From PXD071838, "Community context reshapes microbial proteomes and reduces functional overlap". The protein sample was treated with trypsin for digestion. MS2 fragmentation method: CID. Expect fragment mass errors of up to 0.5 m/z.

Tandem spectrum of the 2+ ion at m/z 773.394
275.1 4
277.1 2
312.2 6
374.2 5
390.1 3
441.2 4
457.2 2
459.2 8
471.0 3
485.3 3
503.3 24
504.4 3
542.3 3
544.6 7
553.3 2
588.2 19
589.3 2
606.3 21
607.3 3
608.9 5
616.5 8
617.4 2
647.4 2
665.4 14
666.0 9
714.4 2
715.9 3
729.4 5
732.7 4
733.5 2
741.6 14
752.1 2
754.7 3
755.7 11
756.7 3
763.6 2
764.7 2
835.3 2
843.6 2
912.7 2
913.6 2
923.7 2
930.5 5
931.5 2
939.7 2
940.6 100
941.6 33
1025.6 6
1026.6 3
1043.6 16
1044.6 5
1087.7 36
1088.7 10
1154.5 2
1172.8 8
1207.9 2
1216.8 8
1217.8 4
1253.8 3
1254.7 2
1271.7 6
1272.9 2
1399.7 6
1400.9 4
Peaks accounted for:
275.1: y2
374.2: y3
503.3: y4
616.5: y5
729.4: y6
843.6: y7
940.6: y8
471.0: y8²⁺
1087.7: y9
544.6: y9²⁺
1216.8: y10
608.9: y10²⁺
665.4: y11²⁺
459.2: b4
606.3: b5
930.5: b8
1043.6: b9
1172.8: b10
1271.7: b11
1399.7: b12
485.3: y4-H2O
312.2: b3-H2O
441.2: b4-H2O
588.2: b5-H2O
913.6: b8-NH3
1025.6: b9-H2O
1253.8: b11-H2O
504.4: y4 13C
607.3: b5 13C
617.4: y5 13C
931.5: b8 13C
941.6: y8 13C
1044.6: b9 13C
1088.7: y9 13C
1217.8: y10 13C
1400.9: b12 13C
Assignment: DTLEM(+15.99)PNLIEVQK
Estimated confidence: 99%
PTMs: oxidation on M5
Elemental formula: C66H112N16O24S
Theoretical neutral mass: 1544.7756 Da
Intensity explained: 81%
Cleavages seen: 11 of 12
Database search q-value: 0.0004
Measured neutral mass: 1544.773 Da
Order not shown by the fragments: D1-T2